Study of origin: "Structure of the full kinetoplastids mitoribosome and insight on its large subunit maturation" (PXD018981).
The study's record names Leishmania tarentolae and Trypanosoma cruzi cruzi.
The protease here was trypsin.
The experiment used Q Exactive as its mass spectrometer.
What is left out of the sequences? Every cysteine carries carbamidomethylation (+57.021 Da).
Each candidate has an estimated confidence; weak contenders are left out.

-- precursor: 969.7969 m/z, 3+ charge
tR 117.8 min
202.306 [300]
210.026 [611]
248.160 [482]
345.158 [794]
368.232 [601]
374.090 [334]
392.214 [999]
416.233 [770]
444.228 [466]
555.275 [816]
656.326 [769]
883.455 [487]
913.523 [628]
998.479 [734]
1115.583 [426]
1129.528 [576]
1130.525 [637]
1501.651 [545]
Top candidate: VGMGVLKLDSDKYEDQMDNITYGSTK
Estimated probability: 0.90
Formula: C124H199N31O45S2
Share of listed intensity explained: 83%
Bond coverage: 12 of 25
From protein: Uncharacterized protein (LtaPh_2706400, A0A640KK59)
Protein positions: 757-782
Protein's organism: Leishmania tarentolae
Observed mass: 2906.369 Da
Fragment ions:
202.306 [300] "?"
210.026 [611] "?"
248.160 [482] "y2"
345.158 [794] "b4"
368.232 [601] "?"
374.090 [334] "?"
392.214 [999] "y4"
416.233 [770] "a5"
444.228 [466] "b5"
555.275 [816] "y5"
656.326 [769] "y6"
883.455 [487] "y8"
913.523 [628] "b9"
998.479 [734] "y9"
1115.583 [426] "b11"
1129.528 [576] "y10"
1130.525 [637] "y10 M+1"
1501.651 [545] "y13"